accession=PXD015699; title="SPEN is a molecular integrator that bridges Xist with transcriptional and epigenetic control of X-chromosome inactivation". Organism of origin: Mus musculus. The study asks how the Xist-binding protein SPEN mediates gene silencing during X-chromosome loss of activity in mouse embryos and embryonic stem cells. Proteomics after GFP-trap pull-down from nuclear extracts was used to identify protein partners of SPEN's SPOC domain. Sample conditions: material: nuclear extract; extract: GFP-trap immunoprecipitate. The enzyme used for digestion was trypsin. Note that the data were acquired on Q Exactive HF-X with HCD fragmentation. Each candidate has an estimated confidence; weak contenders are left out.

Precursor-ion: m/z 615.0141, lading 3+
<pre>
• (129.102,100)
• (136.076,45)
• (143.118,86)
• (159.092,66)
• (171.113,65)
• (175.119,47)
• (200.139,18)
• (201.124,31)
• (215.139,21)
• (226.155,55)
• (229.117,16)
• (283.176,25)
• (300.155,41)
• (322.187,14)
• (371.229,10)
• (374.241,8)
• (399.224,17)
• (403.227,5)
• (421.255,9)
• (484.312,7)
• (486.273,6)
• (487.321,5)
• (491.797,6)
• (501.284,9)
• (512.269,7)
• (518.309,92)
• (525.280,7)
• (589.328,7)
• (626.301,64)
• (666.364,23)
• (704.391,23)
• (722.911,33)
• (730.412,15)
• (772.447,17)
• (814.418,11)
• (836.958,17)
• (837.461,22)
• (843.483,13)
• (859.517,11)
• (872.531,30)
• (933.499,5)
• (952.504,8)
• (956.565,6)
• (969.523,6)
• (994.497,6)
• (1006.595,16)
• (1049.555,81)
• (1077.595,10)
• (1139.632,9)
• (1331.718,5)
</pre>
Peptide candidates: {"GLEVLGPKPTFWPVFR": "99%"}
Chemical formula: C91H135N21O20
Monoisotopic mass: 1842.0192 Da
Share of listed intensity explained: 66%
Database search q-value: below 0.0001
From protein: Cullin-7 (Cul7, Q8VE73)
Observed mass: 1842.020 Da
Residues whose order the peaks leave open: G1-L2, G6-P7, T10-F11
Peaks accounted for:
- a2+, 143.118
- Imm-W, 159.092
- b2+, 171.113
- y1+, 175.119
- internal EV-CO, 201.124
- internal PK, 226.155
- internal EV, 229.117
- internal GPK, 283.176
- b3+, 300.155
- y2+, 322.187
- a4+, 371.229
- b4+, 399.224
- y3+, 421.255
- y4-NH3+, 501.284
- y4+, 518.309
- y8++, 525.280
- y9++, 589.328
- y11++, 666.364
- y5+, 704.391
- y12++, 722.911
- y13++, 772.447
- y14++, 836.958
- y14++ isotope, 837.461
- y7+, 952.504
- y8+, 1049.555
- b11+, 1139.632
- y11+, 1331.718